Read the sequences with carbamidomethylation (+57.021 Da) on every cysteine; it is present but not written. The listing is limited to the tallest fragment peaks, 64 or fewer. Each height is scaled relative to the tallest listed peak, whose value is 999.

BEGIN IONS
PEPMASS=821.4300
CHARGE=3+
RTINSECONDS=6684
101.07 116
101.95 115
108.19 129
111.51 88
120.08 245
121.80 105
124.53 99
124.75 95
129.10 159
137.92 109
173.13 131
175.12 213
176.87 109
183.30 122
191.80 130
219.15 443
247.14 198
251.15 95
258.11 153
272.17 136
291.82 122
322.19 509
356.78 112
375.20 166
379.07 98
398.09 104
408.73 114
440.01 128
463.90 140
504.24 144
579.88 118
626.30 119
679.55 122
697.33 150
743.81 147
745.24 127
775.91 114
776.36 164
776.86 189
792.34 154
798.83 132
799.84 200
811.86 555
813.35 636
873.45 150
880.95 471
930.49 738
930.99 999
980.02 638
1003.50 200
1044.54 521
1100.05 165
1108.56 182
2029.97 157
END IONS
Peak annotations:
* 175.12 = y1 +R
* 322.19 = y2 +F
* 880.95 = y15++
* 930.49 = y16++ +V
* 980.02 = y17++ +V
* 1044.54 = y18++ +E
* 1108.56 = y19++ +Q
* 247.14 = b2 +FV
* 375.20 = b3 +Q
* 504.24 = b4 +E
* 1003.50 = y8-NH3
* 1100.05 = y19-NH3++
* 219.15 = a2
* 258.11 = QE internal
* 101.07 = imm Q
* 120.08 = imm F
* 930.99 = y16++ M+1
Interpretation: FVQEVVQSQQVAVGRQLEDFR
Chance of being right: 0.90
Other candidates: nothing close
Modifications: none
Calculated mass: 2461.2714 Da
Precursor error: -1.3 ppm
Bonds covered: 7 of 20
Source protein: Rho guanine nucleotide exchange factor 1 (ARHGEF1, Q92888)
Position in protein: 138-158
Protein's organism: Homo sapiens
Neutral mass: 2461.268 Da
Residues whose order the peaks leave open: F1-V2, Q7-D19

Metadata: This sample is of Homo sapiens origin. Sample details: strain: K562; material: cytoplasmic fraction; extract: total protein; method: nanoLC-MS/MS Q Exactive Plus, data-dependent. Digestion enzyme: trypsin. Fragment ions were generated by HCD.